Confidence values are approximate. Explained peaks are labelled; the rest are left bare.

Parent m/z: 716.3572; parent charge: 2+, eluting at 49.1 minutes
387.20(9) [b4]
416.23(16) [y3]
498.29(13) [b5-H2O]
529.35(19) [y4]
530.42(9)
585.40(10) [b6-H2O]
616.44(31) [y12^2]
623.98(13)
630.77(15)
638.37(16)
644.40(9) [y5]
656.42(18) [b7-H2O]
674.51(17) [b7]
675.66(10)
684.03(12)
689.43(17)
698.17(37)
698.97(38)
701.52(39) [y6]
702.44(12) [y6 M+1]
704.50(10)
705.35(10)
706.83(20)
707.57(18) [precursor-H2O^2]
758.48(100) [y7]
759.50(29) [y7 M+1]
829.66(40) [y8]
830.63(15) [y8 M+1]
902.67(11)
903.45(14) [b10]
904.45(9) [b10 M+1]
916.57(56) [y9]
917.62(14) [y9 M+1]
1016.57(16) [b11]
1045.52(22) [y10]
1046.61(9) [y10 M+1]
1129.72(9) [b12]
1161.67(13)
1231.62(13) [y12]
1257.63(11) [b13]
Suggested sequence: SLADESAGGDLLQR, very strong, 99%
Modified residues: none | Monoisotopic mass: 1430.7001 Da | Cleavages seen: 11 of 13 | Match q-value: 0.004 | Specificity: one end was not made by the enzyme

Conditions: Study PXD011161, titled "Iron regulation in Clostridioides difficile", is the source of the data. The material is from Clostridioides difficile 050-P50-2011. Cells lysed by sonication in urea/thiourea/CHAPS buffer, acetone precipitation, SDS-PAGE with lanes cut into 10 slices, in-gel trypsin digestion; nanoLC (self-packed C18, 80 min acetic acid/acetonitrile gradient) on an Orbitrap Elite. Sample conditions: material: cells (cytoplasmic proteome); genotype: wild type; treatment: high iron; dose: 15 µM iron; time: exponential growth phase; medium: Clostridium difficile minimal medium (CDMM). Digestion of the proteins employed trypsin. Instrument = LTQ Orbitrap Elite; fragmentation = CID. MS2 resolution: low (0.5 m/z tolerance).